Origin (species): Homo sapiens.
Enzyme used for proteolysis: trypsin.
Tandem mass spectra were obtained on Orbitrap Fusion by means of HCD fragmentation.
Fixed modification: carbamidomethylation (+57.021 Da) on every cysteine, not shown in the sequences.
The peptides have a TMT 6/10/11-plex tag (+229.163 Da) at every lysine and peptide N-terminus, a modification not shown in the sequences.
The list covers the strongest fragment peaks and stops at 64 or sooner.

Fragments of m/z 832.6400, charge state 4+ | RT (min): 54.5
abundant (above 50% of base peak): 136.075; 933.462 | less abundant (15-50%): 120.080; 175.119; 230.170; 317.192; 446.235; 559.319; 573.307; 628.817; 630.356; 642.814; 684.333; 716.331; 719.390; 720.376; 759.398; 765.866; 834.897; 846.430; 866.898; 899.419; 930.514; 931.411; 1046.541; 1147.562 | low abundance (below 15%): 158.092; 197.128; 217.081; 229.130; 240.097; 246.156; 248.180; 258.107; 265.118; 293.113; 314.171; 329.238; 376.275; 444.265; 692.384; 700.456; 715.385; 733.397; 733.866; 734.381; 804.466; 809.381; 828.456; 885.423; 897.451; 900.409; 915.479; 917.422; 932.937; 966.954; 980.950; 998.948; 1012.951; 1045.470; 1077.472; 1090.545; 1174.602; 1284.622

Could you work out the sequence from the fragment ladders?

The precursor ion (m/z 832.6400, charge 4+) has a neutral mass of 3326.531 Da.

y-ion series, C-terminus onward, starting at 19.018 (water plus a proton):
y1 175.119: +156.101 = R
y2 246.156: +71.037 = A
y3 317.192: +71.036 = A
y4 446.235: +129.043 = E
y5 559.319: +113.084 = L/I
y6 630.356: +71.037 = A
y7 759.398: +129.042 = E
y8 846.430: +87.032 = S
y9 933.462: +87.032 = S
y10 1046.541: +113.079 = L/I
y11 1174.602: +128.061 = Q
Last y ion to MH+: 2152.94 = residues left unassigned

Reading the b ions from the N-terminus, with a proton (1.007) as the start:
b1 329.238: +328.231 = V with the terminal +229.16
b2 444.265: +115.027 = D
b3 573.307: +129.042 = E
b4 720.376: +147.069 = F
b6 930.514: +210.138 = a gap consistent with L/I + P
b7 1090.545: +160.031 = C(+57.02)
b8 1147.562: +57.017 = G
b9 1284.622: +137.060 = H

From b 1284.622, y 1174.602 and the neutral mass: 869.32 = residues left unassigned

That gives VDEF[gap 210.138]CGH[gap 869.32]QLSSEALEAAR; these steps do not settle the rest. Any L could be I.

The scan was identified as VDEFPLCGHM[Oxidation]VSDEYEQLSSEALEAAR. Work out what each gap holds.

210.138: PL, 210.137 by calculation
869.32: M[Oxidation]VSDEYE, 869.311 by calculation
Total: 3326.527 Da calculated, 3326.531 Da from the precursor.

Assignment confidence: 99%
Labelled peaks: 120.08 (imm(F)) | 136.08 (imm(Y)) | 158.09 (y1-NH3) | 175.12 (y1) | 217.08 (internal SE) | 229.13 (y2-NH3) | 230.17 (tag ion) | 240.10 (internal EQ-H2O) | 246.16 (y2) | 258.11 (internal EQ) | 265.12 (internal EY-CO) | 293.11 (internal EY) | 314.17 (internal EAL) | 317.19 (y3) | 329.24 (b1) | 444.27 (b2) | 446.24 (y4) | 559.32 (y5) | 573.31 (b3) | 630.36 (y6) | 642.81 (b9++) | 692.38 (a4) | 716.33 (b10++) | 720.38 (b4) | 759.40 (y7) | 765.87 (b11++) | 809.38 (b12++) | 846.43 (y8) | 866.90 (b13++) | 930.51 (b6) | 931.41 (b14++) | 933.46 (y9) | 1012.95 (b15++) | 1046.54 (y10) | 1077.47 (b16++) | 1090.55 (b7) | 1147.56 (b8) | 1174.60 (y11) | 1284.62 (b9)